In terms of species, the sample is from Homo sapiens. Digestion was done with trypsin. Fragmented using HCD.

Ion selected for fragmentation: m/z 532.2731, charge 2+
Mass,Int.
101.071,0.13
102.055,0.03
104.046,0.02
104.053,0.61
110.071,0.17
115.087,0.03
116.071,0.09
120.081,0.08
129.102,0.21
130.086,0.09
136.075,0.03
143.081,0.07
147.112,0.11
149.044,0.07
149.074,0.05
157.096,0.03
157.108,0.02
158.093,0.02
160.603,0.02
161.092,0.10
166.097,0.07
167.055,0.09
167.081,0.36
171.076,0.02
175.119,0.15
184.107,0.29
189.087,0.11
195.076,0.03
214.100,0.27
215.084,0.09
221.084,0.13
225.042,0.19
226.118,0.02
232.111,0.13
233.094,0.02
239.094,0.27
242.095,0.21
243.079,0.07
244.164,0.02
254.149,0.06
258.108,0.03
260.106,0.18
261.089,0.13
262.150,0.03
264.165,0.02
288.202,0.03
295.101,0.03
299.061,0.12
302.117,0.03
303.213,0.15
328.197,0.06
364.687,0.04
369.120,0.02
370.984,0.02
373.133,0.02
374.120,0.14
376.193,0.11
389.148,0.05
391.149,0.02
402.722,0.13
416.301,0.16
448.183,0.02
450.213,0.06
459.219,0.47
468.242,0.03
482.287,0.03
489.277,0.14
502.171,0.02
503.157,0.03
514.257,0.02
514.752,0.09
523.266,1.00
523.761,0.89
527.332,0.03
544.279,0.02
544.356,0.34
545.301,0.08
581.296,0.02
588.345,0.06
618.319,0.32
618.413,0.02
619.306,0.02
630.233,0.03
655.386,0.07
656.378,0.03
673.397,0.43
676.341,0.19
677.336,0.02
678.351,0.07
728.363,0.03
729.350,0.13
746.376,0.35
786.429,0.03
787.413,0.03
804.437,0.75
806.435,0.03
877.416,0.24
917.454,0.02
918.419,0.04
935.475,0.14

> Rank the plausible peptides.
QMMEQLRK
Estimated confidence: high, 99%
Runners-up: none close

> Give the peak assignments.
523.266: prec-H2O^2, 523.761: prec-NH3^2, 804.437: y6, 104.053: immonium M, 459.219: b7^2, 673.397: y5, 544.356: y4, 129.102: y1-H2O, 242.095: b2-H2O, 260.106: b2, 416.301: y3, 303.213: y2, 374.120: b3-NH3, 935.475: y7, 232.111: a2, 101.071: a1, 402.722: y6^2, 261.089: internal-ME, 147.112: y1, 130.086: y1-NH3, 243.079: b2-NH3, 655.386: y5-H2O, 328.197: y5-H2O^2, 450.213: b7-H2O^2, 389.148: internal-MEQ, 102.055: immonium E, 787.413: y6-NH3, 527.332: y4-NH3, 630.233: b5-H2O, 503.157: b4-NH3, 258.108: internal-EQ, 468.242: y7^2, 786.429: y6-H2O, 233.094: internal-ME-CO, 391.149: b3, 373.133: b3-H2O, 264.165: y4-NH3^2

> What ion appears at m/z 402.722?
The identity of the m/z 402.722 peak is y6^2: the last 6 residues (MEQLRK), charge 2+.

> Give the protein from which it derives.
Testis-specific gene 10 protein (TSGA10, Q9BZW7), residues 412 to 419.

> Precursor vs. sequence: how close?
The theoretical m/z is 532.2730, which gives an error of +0.2 ppm.